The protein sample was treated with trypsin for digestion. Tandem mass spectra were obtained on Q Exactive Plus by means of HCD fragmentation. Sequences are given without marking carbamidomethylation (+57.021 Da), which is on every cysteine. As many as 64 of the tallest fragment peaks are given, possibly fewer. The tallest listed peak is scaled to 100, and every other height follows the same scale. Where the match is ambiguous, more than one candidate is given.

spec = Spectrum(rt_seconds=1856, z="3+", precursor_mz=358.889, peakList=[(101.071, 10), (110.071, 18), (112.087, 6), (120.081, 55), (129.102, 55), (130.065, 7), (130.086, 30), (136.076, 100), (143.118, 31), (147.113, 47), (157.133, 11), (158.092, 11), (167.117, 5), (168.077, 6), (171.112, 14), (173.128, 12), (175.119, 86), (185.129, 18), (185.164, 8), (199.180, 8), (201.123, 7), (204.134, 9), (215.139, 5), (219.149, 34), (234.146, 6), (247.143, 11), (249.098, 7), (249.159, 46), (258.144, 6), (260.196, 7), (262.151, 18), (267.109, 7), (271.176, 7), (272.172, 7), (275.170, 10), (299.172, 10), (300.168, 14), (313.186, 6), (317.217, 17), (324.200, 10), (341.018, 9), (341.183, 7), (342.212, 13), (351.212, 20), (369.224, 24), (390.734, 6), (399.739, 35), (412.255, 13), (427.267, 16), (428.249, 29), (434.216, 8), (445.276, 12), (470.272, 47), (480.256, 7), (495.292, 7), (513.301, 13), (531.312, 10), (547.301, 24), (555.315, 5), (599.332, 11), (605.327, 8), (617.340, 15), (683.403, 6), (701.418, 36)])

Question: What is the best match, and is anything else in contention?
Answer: {"KSLTTVQGLK": "99%"}

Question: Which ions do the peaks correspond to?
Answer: [(129.102, "y_1-H2O"), (147.113, "y_1"), (130.086, "y_1-NH3"), (428.249, "y_4-NH3"), (317.217, "y_3"), (427.267, "y_4-H2O"), (513.301, "b_5-H2O"), (412.255, "b_4-H2O"), (445.276, "y_4"), (101.071, "immonium Q"), (531.312, "b_5"), (260.196, "y_2")]

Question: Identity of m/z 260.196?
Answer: m/z 260.196 represents y_2, namely the last 2 residues (LK), charge 1+.

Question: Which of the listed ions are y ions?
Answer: y1, y2, y3 and y4.

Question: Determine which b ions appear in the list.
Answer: b5.